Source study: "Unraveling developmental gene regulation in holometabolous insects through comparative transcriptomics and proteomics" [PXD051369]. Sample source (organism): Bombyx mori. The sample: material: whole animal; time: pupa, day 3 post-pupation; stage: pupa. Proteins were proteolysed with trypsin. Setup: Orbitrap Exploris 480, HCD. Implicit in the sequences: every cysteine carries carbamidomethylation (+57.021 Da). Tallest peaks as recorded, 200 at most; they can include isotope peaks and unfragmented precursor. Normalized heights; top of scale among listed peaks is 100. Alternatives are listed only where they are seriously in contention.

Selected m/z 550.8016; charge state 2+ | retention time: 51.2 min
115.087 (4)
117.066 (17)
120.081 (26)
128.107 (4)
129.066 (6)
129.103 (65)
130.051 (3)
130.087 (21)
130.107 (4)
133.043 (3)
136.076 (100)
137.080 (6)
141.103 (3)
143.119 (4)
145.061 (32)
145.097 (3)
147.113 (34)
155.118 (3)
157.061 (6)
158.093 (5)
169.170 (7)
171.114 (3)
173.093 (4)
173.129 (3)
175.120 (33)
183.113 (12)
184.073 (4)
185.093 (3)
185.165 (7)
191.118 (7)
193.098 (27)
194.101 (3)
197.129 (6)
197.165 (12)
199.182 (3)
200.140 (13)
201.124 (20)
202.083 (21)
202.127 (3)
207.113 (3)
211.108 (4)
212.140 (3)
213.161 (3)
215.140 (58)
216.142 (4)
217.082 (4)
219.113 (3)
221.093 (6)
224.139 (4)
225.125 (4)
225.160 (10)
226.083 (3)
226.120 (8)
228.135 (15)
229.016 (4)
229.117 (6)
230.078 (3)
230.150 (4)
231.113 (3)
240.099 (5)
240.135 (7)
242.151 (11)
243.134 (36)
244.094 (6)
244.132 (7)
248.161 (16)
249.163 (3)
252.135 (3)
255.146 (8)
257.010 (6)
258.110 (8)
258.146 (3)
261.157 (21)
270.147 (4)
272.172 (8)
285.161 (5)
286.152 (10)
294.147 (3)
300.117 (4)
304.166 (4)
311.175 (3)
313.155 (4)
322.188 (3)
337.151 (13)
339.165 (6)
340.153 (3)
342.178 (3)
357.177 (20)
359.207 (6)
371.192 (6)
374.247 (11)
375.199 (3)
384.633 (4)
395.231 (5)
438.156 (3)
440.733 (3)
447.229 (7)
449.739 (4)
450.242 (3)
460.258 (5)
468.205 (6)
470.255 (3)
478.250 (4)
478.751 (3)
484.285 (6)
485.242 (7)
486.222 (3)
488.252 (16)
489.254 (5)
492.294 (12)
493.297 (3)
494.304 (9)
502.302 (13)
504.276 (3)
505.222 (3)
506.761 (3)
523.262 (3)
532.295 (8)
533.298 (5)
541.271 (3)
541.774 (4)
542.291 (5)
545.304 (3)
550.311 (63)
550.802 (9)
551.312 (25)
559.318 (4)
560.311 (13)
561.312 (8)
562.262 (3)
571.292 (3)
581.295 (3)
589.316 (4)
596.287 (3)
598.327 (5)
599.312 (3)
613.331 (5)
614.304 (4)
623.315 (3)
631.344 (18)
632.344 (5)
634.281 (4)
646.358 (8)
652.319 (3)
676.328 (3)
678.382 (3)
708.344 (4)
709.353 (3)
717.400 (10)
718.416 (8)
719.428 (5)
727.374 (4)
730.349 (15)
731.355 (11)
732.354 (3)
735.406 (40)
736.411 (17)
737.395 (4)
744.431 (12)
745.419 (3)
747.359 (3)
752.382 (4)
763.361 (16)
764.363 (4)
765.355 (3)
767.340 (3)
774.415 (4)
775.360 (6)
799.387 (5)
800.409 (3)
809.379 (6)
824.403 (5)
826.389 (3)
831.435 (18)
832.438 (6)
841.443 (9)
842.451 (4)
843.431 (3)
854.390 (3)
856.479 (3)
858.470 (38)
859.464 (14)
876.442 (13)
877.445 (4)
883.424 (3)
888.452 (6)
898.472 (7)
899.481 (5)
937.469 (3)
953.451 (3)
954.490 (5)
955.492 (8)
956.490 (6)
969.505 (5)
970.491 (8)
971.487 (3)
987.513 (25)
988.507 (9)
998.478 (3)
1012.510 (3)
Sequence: IENLEQLNK
Certainty: secure, 99%
Not ruled out: none
Modifications: none; Molecular formula: C47H81N13O17; Matched intensity: 27%; Bond coverage: 7 of 8; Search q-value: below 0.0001; Order not shown by the fragments: Q6-L7
Peaks accounted for:
y1-H2O	129.103
y1-NH3	130.087
y1-H2O iso1	130.107
y1	147.113
a2	215.140
a2 iso1	216.142
b2-H2O	225.125
b2	243.134
y2-NH3	244.132
y2	261.157
b3-H2O	339.165
b3-NH3	340.153
b3	357.177
LEQ internal	371.192
ENLE internal	486.222
y4	502.302
prec-NH3^2	542.291
prec^2	550.802
b5-H2O	581.295
b5	599.312
y5-H2O	613.331
y5	631.344
y5 iso1	632.344
y6	744.431
y7-NH3	841.443
y7-NH3 iso1	842.451
y7	858.470
b8-NH3	937.469
b8	954.490
y8-H2O	969.505
y8-NH3	970.491
y8-NH3 iso1	971.487
y8	987.513